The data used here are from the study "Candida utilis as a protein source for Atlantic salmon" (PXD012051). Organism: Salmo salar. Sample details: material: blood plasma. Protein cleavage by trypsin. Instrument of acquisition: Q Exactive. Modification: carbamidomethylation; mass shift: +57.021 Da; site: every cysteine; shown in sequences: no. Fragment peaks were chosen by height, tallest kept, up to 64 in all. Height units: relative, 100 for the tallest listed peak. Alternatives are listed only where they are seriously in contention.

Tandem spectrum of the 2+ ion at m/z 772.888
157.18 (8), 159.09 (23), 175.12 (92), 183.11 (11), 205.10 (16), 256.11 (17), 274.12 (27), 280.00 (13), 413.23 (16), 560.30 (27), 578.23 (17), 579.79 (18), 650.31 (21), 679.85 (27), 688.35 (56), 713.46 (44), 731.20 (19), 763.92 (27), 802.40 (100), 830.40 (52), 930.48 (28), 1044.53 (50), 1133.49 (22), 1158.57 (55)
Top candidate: WSINNKNQFHTR (99%)
PTMs: none
Molecular formula: C68H101N23O19
Monoisotopic mass: 1543.7644 Da
Share of listed intensity explained: 68%
Bonds covered: 10 of 11
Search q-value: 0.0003
Observed mass: 1543.761 Da
Order not shown by the fragments: H10-T11
Fragment ions: 159.09 is W immonium; 175.12 is y1; 256.11 is b2-H2O; 274.12 is b2; 413.23 is y3; 560.30 is y4; 579.79 is y9^2; 679.85 is y11^2; 688.35 is y5; 802.40 is y6; 930.48 is y7; 1044.53 is y8; 1158.57 is y9